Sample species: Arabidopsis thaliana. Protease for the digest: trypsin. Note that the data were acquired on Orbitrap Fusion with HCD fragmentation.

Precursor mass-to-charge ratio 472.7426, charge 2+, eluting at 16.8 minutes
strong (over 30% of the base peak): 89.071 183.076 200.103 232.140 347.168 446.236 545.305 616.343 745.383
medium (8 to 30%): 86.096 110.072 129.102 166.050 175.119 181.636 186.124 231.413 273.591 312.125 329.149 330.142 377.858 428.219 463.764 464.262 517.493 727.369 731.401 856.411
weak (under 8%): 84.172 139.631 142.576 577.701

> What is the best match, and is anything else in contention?
#1 AQEVAGDVR [near certain, 99%]

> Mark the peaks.
175.119 y1
446.236 y4
616.343 y6
745.383 y7
200.103 b2
329.149 b3
428.219 b4
727.369 y7-H2O
856.411 y8-NH3
183.076 b2-NH3

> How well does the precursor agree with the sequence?
By calculation the m/z is 472.7434, which means an error of -1.8 ppm.

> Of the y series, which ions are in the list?
y1, y4, y6 and y7.